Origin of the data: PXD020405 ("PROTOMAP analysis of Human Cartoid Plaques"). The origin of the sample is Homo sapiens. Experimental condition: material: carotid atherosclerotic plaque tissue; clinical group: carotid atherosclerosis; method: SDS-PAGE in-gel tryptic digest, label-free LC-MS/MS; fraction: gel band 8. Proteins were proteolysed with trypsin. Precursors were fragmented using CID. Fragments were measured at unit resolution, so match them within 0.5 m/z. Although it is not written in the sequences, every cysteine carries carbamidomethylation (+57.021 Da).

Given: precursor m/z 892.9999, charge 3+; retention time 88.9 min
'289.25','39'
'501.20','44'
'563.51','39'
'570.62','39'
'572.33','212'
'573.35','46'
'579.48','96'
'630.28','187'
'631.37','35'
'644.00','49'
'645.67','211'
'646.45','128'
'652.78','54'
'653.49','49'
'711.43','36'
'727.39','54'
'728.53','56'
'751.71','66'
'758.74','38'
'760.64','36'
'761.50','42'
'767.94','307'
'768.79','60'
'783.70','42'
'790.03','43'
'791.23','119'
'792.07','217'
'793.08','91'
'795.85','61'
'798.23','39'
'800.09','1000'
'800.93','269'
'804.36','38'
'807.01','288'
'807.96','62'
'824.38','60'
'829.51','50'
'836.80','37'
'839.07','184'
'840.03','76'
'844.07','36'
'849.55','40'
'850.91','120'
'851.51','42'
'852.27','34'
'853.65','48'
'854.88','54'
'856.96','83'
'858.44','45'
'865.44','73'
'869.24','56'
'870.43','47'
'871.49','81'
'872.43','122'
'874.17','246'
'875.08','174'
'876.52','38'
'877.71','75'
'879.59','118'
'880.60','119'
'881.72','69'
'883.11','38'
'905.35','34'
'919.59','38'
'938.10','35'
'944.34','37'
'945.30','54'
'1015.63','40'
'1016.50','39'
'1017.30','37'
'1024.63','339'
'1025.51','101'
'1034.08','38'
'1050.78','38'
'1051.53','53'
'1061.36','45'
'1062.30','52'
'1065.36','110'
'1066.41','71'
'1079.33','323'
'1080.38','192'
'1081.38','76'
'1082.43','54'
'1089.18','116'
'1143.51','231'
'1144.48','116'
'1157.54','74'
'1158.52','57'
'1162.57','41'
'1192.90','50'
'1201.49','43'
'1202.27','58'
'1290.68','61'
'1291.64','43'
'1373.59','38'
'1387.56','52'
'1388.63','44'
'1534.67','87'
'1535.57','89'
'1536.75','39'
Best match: no reliable match
Observed mass: 2675.978 Da